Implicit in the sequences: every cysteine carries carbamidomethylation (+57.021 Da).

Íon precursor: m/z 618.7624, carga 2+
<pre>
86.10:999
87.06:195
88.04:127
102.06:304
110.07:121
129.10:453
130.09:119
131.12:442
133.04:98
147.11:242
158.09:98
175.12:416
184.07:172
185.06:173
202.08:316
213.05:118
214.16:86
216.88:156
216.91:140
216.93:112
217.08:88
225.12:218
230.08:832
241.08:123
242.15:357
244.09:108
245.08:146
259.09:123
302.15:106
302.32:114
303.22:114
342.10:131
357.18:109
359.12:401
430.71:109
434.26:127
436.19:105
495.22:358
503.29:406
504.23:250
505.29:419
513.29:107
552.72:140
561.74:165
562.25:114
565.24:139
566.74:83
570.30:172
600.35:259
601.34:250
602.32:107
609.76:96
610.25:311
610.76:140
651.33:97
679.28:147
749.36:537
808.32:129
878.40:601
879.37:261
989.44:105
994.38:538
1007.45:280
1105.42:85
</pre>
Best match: NDEEEDAMRK
Est. probability: 99%
Also possible: none
Elemental formula: C47H77N15O22S | Calculated monoisotopic mass: 1235.5088 Da | Precursor error: +1.1 ppm | Neutral mass: 1235.510 Da | Residues whose order the peaks leave open: E5-D6
Explained peaks:
230.08	b(2)
878.40	y(7)
749.36	y(6)
129.10	y(1)-H2O
505.29	y(4)
359.12	b(3)
495.22	y(8)-H2O 2+
202.08	a(2)
610.25	p-NH3 2+
102.06	imm E
1007.45	y(8)
504.23	y(8) 2+
147.11	y(1)
87.06	a(1)
561.74	y(9) 2+
245.08	internal DE
342.10	b(3)-NH3
434.26	y(3)
88.04	imm D
259.09	internal EE
241.08	internal EE-H2O
130.09	y(1)-NH3
213.05	b(2)-NH3
303.22	y(2)
430.71	y(7)-H2O 2+
302.15	y(5)-NH3 2+
989.44	y(8)-H2O
609.76	p-H2O 2+
217.08	internal DE-CO
Likely co-fragmented peptide: LQDAENECEK [z=2] - b(2) 242.15, b(3) 357.18, y(3) 436.19, y(6) 808.32, y(8) 994.38

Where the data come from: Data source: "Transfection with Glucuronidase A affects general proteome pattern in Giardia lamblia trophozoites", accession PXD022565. The sample was sourced from Giardia duodenalis assemblage B. Recorded for this sample: strain: WBC6; material: trophozoites; genotype: wild type (untransfected); medium: modified TYI-S-33. Digestion was done with trypsin. Precursors were fragmented using HCD; instrument: Q Exactive HF.